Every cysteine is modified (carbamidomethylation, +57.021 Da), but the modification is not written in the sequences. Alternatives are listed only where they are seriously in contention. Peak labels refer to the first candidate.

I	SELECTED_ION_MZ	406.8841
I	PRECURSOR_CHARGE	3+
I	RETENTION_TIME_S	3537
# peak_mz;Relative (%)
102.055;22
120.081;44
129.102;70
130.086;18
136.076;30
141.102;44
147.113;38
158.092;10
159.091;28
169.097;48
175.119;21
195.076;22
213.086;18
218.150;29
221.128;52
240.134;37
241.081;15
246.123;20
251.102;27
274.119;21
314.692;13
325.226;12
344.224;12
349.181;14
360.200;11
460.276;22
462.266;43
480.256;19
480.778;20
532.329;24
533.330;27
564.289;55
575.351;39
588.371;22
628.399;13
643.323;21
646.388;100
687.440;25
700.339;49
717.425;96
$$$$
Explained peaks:
* 147.113 = y1+
* 218.150 = y2+
* 460.276 = y4+
* 588.371 = y5+
* 687.440 = y6+
* 344.224 = y6++
* 480.778 = y8++
* 129.102 = y1-H2O+
* 130.086 = y1-NH3+
* 241.081 = b2-H2O+
* 102.055 = a1+
* 159.091 = imm(W)
First choice: EESWVKLEAK (near certain)
Modifications: none
Elemental formula: C55H87N13O18
Precursor error: +1.0 ppm
Share of listed intensity explained: 26%
Bond coverage: 6 of 9
Measured neutral mass: 1217.630 Da
Order not fixed by the main ion series: S3-W4, L7-E8

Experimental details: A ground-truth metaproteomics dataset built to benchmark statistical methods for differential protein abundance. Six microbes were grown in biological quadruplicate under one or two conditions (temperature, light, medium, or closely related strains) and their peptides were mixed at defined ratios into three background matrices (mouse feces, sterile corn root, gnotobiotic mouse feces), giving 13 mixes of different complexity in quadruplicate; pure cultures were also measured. Proteolysis was carried out with trypsin. Instrument used: Orbitrap Exploris 480. Fragmentation used: HCD.